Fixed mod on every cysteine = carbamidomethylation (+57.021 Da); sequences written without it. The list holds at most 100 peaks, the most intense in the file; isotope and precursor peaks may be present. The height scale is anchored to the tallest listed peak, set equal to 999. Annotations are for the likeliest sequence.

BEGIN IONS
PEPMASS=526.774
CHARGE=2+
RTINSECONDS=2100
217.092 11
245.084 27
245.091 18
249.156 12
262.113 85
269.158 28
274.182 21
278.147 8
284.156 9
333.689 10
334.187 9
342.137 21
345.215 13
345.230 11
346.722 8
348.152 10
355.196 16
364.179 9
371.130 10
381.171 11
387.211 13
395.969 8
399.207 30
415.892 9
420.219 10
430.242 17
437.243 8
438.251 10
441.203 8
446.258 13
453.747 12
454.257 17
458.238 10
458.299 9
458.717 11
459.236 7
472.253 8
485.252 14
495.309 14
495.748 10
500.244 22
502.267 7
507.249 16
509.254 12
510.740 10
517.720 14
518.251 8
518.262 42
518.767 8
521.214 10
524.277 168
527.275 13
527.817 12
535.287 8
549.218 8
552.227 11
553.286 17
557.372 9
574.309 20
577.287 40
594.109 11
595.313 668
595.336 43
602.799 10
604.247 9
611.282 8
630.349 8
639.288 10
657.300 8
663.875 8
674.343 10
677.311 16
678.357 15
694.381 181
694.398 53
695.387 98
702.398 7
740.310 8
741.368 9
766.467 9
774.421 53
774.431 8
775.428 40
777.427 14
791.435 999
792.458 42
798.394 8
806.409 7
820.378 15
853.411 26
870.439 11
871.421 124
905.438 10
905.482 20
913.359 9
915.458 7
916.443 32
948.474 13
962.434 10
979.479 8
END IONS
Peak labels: y2 at 274.182; y3 at 437.243; y4 at 524.277; y5 at 595.313; y6 at 694.381; y7 at 791.435; y8 at 905.482; b2 at 262.113; b4 at 458.238; y3-17 at 420.219; y4-17 at 507.249; y7-18^2 at 387.211; b2-17 at 245.091; b3-17 at 342.137; b4-17 at 441.203; a4 at 430.242; p-17^2 at 518.262; internal-PVAS at 355.196; p-17^2 isotope at 518.767; y6 isotope at 695.387
Best hit: FNPVASYVR
Probability correct: 0.99
Other possibilities: none in contention
PTMs: none
Calculated mass: 1051.5451 Da
Intensity explained: 66%
Bond coverage: 7 of 8
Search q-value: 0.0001
Measured neutral mass: 1051.533 Da
Residues whose order the peaks leave open: V8-R9

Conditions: For digestion, trypsin was used.